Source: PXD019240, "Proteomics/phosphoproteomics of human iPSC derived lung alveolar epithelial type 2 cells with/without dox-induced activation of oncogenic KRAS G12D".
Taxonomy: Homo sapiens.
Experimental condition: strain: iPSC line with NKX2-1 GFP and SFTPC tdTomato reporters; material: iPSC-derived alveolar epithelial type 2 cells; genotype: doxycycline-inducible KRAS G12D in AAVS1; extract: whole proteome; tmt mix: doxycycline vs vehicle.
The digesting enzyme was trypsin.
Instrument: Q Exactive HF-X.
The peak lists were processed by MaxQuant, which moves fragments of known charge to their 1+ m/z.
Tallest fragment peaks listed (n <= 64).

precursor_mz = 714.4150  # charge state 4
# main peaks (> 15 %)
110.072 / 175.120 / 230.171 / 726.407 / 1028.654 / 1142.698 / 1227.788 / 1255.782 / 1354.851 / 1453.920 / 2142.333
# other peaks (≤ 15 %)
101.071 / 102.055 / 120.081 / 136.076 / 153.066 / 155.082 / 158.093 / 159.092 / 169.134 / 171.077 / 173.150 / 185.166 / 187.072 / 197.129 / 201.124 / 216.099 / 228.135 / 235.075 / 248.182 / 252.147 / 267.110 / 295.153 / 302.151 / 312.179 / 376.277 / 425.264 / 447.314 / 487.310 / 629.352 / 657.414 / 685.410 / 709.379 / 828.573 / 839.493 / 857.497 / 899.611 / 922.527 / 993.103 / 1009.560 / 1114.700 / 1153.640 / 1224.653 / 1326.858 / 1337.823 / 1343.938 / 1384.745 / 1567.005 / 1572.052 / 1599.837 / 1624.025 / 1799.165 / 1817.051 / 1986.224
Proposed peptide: [TMT6plex]-K[TMT6plex]QLAENLVVIGGTSM[Oxidation]LPGFLHR, probability 0.99
Precursor error: +0.2 ppm | Share of listed intensity explained: 83% | Bonds covered: 15 of 21 | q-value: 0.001 | Species: Homo sapiens | Precursor neutral mass: 2853.631 Da | Residues whose order the peaks leave open: K1-L3, G12-M15, G18-F19
Assignments:
* 101.07 = immonium Q
* 102.06 = immonium E
* 110.07 = immonium H
* 120.08 = immonium F
* 155.08 = internal-PG
* 158.09 = y1-NH3
* 175.12 = y1
* 216.10 = internal-GGT
* 228.14 = internal-NL
* 230.17 = cleaved tag
* 235.08 = internal-SM[Oxidation]
* 295.15 = y2-NH3
* 302.15 = internal-PGF
* 312.18 = y2
* 425.26 = y3
* 629.35 = y5
* 709.38 = y6-NH3
* 726.41 = y6
* 828.57 = b3
* 839.49 = y7
* 899.61 = b4
* 922.53 = y8-CH4SO
* 1009.56 = y9-CH4SO
* 1028.65 = b5
* 1114.70 = a6
* 1142.70 = b6
* 1224.65 = y12-CH4SO
* 1227.79 = a7
* 1255.78 = b7
* 1326.86 = a8
* 1337.82 = b8-NH3
* 1354.85 = b8
* 1453.92 = b9
* 1567.01 = b10
* 1624.03 = b11